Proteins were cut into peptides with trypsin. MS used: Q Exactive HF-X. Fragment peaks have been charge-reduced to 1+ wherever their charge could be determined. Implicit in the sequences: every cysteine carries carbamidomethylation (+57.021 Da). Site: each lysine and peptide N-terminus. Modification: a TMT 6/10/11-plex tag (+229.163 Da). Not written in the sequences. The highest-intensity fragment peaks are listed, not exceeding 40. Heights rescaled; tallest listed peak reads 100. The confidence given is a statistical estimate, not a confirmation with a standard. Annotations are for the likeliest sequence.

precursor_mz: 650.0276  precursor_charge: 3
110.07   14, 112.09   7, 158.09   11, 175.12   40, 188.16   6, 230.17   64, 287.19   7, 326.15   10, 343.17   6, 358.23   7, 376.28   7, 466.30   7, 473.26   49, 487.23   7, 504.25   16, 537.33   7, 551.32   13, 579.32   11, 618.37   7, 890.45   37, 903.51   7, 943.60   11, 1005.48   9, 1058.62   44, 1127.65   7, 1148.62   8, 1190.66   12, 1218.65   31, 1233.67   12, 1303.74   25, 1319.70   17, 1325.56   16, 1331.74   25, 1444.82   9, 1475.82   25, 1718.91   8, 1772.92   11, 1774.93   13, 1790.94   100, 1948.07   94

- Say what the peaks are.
  175.12: y1 +R; 504.25: y5; 890.45: y8 +CLI; 1005.48: y9 +D; 1475.82: y11 +IK; 287.19: b1 +G; 358.23: b2 +A; 473.26: b3 +D; 943.60: b5 +IK; 1058.62: b6 +D; 1218.65: b7 +C; 1331.74: b8 +L; 1444.82: b9 +I; 158.09: y1-NH3; 343.17: y3-NH3; 487.23: y5-NH3; 1190.66: a7; 1303.74: a8; 1948.07: p; 112.09: R-NH3 immonium; 230.17: intact tag

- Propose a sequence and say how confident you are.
  GADIKDCLIGSGQR [99%]

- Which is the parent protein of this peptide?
  Translation initiation factor eIF2B subunit gamma (EIF2B3, Q9NR50), residues 418 to 431.

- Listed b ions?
  b1, b2, b3, b5, b6, b7, b8 and b9.